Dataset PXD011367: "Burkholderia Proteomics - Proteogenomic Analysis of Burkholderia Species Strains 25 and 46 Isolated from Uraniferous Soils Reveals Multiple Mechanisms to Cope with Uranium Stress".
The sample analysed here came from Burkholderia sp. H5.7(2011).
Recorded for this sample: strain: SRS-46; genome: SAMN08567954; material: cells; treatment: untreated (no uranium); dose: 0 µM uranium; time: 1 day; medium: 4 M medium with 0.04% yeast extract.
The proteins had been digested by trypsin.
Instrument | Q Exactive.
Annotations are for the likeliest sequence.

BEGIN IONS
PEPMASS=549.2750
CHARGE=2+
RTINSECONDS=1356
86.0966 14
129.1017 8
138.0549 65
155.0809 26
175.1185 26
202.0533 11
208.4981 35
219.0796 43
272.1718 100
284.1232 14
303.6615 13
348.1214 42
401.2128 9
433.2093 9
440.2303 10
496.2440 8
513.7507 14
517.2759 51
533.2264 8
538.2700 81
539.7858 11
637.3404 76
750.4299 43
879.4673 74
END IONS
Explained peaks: 86.0966 (Imm-L/I) | 155.0809 (b2-64) | 175.1185 (y1) | 219.0796 (b2) | 272.1718 (y2) | 284.1232 (b3-64) | 348.1214 (b3) | 401.2128 (y3) | 513.7507 (y8^2) | 517.2759 (prec-64^2) | 538.2700 (y4) | 637.3404 (y5) | 750.4299 (y6) | 879.4673 (y7)
Call: AM[+15.9949]EIVHEPR
Posterior probability: 0.99
Could also be: none close
Chemical formula: C46H76N14O15S
Explained intensity: 77%
Bonds covered: 8 of 8
Neutral mass: 1096.535 Da